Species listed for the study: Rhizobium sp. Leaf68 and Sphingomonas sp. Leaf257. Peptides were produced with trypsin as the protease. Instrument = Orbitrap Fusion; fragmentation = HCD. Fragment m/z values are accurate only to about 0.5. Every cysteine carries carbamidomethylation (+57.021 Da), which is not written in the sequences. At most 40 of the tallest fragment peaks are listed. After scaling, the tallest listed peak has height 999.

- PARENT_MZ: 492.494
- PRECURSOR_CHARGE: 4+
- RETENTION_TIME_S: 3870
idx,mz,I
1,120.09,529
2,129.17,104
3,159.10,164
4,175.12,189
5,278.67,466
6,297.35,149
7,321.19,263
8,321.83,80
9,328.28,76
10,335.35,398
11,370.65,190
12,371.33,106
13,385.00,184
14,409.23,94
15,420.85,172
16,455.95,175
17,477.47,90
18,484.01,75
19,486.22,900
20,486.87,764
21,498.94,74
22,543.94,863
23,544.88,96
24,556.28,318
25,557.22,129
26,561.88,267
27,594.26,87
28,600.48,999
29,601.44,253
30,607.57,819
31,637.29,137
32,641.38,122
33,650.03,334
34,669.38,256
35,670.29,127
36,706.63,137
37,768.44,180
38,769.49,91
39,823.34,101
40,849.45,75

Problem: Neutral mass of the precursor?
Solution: From (m/z − 1.00728) × 4 we get 1965.947 Da.

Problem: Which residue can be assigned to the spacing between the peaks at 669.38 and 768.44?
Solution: The observed gap, 99.06, agrees with the residue mass of valine (V), 99.07.

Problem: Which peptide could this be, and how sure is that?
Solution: {"FHRDIVIDMWCYRR": "99%"}

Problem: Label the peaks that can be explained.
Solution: 120.09 [imm F] | 159.10 [imm W] | 175.12 [y1] | 278.67 [b4(2+)] | 335.35 [b5(2+)] | 385.00 [b6(2+)] | 420.85 [y5(2+)] | 498.94 [b8(2+)] | 543.94 [y7(2+)] | 556.28 [b4] | 557.22 [b4 isotope] | 561.88 [y12(3+)] | 600.48 [y8(2+)] | 607.57 [y13(3+)] | 637.29 [y4-NH3] | 650.03 [y9(2+)] | 669.38 [b5] | 670.29 [b5 isotope] | 706.63 [y10(2+)] | 768.44 [b6] | 769.49 [b6 isotope] | 823.34 [y5-NH3]

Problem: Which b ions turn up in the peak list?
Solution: b4, b5, b6 and b8.

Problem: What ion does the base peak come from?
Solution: The m/z 600.48 peak is y8(2+), meaning the last 8 residues (IDMWCYRR), charge 2+.